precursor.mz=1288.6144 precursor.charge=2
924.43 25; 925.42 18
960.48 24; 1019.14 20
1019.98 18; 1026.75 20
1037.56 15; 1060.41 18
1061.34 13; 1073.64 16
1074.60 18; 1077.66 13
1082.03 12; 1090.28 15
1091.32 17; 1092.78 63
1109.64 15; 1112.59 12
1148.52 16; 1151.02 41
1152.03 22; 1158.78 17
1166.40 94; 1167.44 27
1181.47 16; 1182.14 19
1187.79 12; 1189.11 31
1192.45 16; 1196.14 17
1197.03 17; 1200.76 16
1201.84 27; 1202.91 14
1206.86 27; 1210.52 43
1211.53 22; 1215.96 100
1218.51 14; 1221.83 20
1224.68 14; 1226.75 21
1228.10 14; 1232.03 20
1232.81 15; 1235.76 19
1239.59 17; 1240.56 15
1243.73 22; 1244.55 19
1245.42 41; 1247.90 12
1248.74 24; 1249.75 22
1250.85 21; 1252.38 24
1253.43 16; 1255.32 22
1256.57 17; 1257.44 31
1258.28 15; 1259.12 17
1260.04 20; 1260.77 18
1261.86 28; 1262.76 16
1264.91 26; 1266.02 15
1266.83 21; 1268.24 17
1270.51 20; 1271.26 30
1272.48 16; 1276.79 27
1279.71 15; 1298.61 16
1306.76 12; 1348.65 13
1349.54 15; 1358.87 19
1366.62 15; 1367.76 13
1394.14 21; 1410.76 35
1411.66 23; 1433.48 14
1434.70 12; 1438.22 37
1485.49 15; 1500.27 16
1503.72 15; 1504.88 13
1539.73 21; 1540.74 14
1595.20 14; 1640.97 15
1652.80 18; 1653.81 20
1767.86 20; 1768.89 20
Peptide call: LYFTHFDLELSHLC[Carbamidomethyl]EYDFVK (very strong, 99%)
Chemical formula: C122H170N26O34S
Error: +1.9 ppm
Explained intensity: 30%
Cleavages seen: 9 of 19
Species: Homo sapiens
Residues whose order the peaks leave open: L1-Y2, F3-F6, L10-S11, C14-D17, F18-K20
Fragment ions: 1166.40 [b9] | 1092.78 [b17++] | 1210.52 [y9] | 1151.02 [y18++] | 1410.76 [y11] | 1167.44 [b9 M+1] | 924.43 [b7] | 960.48 [y7] | 1411.66 [y11 M+1] | 1211.53 [y9 M+1] | 1539.73 [y12] | 1653.81 [y13 M+1] | 1768.89 [y14 M+1] | 1767.86 [y14] | 1652.80 [y13] | 925.42 [b7 M+1] | 1148.52 [b9-H2O] | 1073.64 [y8] | 1366.62 [b11] | 1037.56 [b8] | 1503.72 [b12] | 1540.74 [y12 M+1] | 1504.88 [b12 M+1] | 1348.65 [b11-H2O] | 1367.76 [b11 M+1]

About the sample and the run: The sample derives from Homo sapiens. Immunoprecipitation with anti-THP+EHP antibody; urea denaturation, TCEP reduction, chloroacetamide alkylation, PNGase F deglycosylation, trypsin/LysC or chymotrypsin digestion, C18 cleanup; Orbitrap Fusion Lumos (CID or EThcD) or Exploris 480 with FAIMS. The sample: method: Orbitrap Fusion Lumos, trypsin digest, CID. Proteolysis was carried out with trypsin. Ion dissociation was performed by CID. Fragment m/z values are accurate only to about 0.5.